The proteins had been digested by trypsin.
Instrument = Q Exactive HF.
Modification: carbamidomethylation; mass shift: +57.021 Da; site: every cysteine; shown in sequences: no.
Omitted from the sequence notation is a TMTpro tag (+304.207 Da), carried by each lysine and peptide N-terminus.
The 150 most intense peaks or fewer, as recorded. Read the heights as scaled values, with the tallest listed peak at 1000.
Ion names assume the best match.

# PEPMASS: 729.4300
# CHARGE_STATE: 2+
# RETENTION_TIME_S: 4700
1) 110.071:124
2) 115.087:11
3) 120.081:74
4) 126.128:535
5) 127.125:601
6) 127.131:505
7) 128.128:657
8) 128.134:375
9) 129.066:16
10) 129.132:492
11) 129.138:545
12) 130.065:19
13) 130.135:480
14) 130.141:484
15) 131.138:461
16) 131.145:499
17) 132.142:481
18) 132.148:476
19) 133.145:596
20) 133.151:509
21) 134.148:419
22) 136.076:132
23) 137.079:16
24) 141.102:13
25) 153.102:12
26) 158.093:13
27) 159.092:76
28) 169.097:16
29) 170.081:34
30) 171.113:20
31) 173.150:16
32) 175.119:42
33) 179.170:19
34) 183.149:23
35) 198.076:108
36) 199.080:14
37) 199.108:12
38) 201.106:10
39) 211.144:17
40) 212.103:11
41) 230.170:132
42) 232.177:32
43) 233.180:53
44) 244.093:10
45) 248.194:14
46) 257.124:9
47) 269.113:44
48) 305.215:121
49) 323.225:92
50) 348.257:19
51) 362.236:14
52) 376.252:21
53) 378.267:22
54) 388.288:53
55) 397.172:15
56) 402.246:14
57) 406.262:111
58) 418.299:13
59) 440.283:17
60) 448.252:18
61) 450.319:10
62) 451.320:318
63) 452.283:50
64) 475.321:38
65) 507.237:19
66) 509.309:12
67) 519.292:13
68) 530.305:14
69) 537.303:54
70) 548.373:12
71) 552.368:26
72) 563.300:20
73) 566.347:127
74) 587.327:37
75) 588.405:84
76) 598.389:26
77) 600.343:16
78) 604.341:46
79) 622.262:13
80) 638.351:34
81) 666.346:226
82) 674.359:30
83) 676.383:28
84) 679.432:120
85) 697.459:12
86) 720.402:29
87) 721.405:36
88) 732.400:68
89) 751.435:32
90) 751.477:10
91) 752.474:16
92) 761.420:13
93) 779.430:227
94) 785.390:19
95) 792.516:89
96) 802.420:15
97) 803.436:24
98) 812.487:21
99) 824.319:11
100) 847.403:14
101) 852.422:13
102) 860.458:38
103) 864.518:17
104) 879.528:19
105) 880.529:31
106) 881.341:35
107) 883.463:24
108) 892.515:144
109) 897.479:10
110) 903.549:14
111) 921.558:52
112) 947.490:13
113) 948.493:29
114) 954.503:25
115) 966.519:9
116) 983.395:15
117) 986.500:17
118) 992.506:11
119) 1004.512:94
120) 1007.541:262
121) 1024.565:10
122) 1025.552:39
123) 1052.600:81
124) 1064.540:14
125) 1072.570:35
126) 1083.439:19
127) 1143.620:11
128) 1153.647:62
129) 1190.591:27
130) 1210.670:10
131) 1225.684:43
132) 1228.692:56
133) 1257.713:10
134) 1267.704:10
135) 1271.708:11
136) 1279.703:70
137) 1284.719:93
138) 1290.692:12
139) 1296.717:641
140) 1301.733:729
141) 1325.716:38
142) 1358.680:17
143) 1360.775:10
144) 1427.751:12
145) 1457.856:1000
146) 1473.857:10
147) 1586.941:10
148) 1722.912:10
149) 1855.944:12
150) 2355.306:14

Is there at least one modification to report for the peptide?
Nope.

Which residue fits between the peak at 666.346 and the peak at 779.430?
The spacing of 113.084 matches leucine or isoleucine (L/I), whose residue mass is 113.084.

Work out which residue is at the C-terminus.
That is lysine (K).

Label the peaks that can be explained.
  451.320 y1 +K
  566.347 y2 +D
  679.432 y3 +L
  792.516 y4 +L
  921.558 y5 +E
  1052.600 y6 +M
  406.262 b1 +T
  537.303 b2 +M
  666.346 b3 +E
  779.430 b4 +L
  892.515 b5 +L
  1007.541 b6 +D
  903.549 y5-H2O
  519.292 b2-H2O
  761.420 b4-H2O
  378.267 a1
  509.309 a2
  638.351 a3
  751.435 a4
  864.518 a5
  1457.856 p
  305.215 intact tag
  126.128 reporter
  127.125 reporter
  127.131 reporter
  128.128 reporter
  128.134 reporter
  129.132 reporter
  129.138 reporter
  130.135 reporter
  130.141 reporter
  131.138 reporter
  131.145 reporter
  132.142 reporter
  132.148 reporter
  133.145 reporter
  133.151 reporter
  134.148 reporter

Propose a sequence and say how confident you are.
TMELLDK (confidence 0.99)